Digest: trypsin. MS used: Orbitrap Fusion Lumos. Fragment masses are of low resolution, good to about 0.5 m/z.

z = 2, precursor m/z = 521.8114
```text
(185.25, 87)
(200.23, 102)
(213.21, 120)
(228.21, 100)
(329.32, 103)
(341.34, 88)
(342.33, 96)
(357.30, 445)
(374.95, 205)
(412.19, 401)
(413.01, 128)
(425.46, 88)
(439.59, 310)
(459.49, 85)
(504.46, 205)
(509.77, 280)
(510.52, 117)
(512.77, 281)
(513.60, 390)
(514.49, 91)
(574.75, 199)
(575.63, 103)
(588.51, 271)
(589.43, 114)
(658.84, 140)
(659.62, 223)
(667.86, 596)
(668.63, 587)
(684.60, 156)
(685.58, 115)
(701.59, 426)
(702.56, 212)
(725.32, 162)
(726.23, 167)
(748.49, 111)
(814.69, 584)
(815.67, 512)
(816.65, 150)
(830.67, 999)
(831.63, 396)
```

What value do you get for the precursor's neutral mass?
From (m/z − 1.00728) × 2 we get 1041.608 Da.

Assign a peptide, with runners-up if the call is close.
#1 LVELEALQK (98%)

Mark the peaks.
  185.25 a2
  213.21 b2
  342.33 b3
  459.49 y4
  512.77 prec-H2O 2+
  588.51 y5
  589.43 y5 13C
  684.60 y6-NH3
  701.59 y6
  702.56 y6 13C
  830.67 y7
  831.63 y7 13C

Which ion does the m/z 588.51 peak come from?
m/z 588.51, ion y5, the last 5 residues (EALQK), charge 1+.

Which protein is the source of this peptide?
Uncharacterized protein (SELMODRAFT_270619, D8R7T6), residues 158 to 166; it is shared, with other genes numbering 1.

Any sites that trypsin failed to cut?
None were missed.